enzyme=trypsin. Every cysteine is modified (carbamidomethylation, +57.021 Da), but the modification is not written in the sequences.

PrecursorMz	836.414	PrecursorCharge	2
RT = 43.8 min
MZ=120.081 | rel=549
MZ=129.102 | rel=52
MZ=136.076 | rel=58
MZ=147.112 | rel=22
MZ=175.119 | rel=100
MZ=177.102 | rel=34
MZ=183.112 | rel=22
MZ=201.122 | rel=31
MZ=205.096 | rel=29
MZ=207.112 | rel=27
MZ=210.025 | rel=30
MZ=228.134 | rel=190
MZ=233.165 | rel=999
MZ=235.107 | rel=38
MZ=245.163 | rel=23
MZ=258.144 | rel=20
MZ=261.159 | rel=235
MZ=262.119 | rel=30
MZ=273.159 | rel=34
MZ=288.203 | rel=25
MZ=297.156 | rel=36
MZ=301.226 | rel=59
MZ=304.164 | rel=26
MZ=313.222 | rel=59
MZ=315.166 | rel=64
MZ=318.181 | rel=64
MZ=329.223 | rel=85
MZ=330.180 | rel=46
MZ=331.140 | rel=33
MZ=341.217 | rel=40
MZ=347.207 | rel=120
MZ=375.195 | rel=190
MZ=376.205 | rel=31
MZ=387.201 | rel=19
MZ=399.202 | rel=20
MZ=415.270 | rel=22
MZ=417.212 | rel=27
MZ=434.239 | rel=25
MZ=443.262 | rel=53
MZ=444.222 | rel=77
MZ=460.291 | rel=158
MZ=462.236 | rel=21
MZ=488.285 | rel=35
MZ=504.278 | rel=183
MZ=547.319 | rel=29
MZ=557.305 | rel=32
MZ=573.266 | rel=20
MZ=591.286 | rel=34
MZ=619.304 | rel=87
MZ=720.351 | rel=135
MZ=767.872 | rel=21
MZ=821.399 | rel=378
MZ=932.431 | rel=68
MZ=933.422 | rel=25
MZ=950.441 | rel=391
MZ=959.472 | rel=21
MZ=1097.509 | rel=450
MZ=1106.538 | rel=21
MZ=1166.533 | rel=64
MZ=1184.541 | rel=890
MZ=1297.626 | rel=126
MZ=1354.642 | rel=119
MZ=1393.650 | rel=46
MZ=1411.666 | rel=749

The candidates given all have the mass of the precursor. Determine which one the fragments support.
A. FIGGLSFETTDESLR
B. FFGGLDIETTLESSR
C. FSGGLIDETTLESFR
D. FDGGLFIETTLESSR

A - FIGGLSFETTDESLR. Series b and y, matched ions: 15 for A, 1 for B, 4 for C and 1 for D.

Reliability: 99%
What each peak is: {"F immonium": 120.081, "y1+": 175.119, "int LS-H2O": 183.112, "int LS": 201.122, "int SF-CO": 207.112, "int IGG": 228.134, "a2+": 233.165, "int SF": 235.107, "int GLS": 258.144, "b2+": 261.159, "y2+": 288.203, "int GGLS": 315.166, "b3+": 318.181, "int IGGL": 341.217, "a5+": 460.291, "b5+": 488.285, "y4+": 504.278, "b6-H2O+": 557.305, "y5+": 619.304, "y6+": 720.351, "y7+": 821.399, "y8-H2O+": 932.431, "y8-NH3+": 933.422, "y8+": 950.441, "y9+": 1097.509, "y10-H2O+": 1166.533, "y10+": 1184.541, "y11+": 1297.626, "y12+": 1354.642, "y13-H2O+": 1393.650, "y13+": 1411.666}